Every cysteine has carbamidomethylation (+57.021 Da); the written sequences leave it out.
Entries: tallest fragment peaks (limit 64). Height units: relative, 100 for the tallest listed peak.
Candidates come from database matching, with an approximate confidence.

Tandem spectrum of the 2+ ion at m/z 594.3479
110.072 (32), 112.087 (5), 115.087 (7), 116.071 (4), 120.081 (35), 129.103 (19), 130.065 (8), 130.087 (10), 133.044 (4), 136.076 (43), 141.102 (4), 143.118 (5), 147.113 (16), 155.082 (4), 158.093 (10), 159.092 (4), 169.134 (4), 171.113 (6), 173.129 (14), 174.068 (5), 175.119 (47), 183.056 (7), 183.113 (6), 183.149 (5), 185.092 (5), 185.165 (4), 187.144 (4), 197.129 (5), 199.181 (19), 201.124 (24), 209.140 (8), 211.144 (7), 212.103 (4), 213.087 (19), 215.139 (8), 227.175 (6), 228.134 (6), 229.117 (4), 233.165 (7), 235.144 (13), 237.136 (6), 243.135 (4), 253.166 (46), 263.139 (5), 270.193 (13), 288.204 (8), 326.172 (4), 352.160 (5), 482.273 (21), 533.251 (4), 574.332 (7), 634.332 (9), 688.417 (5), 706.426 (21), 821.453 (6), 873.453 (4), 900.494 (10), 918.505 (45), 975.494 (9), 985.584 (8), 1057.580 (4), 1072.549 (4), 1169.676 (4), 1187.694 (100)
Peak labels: {"112.087": "imm(R-NH3)", "120.081": "imm(F)", "158.093": "y1-NH3", "175.119": "y1", "253.166": "b2-NH3", "270.193": "b2", "288.204": "y2", "326.172": "internal PDI", "482.273": "b4", "688.417": "y6-H2O", "706.426": "y6", "821.453": "y7", "900.494": "b8", "918.505": "y8", "1057.580": "y9-NH3", "1187.694": "precursor"}
Candidate: LRPDIFTGLR (very strong, 99%)
Elemental formula: C54H90N16O14; Theoretical neutral mass: 1186.6822 Da; Precursor error: -0.8 ppm; Intensity explained: 47%; Observed mass: 1186.681 Da; Peptide ends: one end was not made by the enzyme

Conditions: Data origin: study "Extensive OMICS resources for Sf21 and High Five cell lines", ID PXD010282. Species in the dataset: Spodoptera frugiperda and Trichoplusia ni. Sample conditions: strain: Sf21; material: cells; extract: tryptic peptides, high pH reversed-phase prefractionated; method: MaxQuant Andromeda peak list, HCD FTMS. Protein cleavage by trypsin. Multiply charged fragments may be listed at their singly charged m/z, since the data were charge-deconvoluted.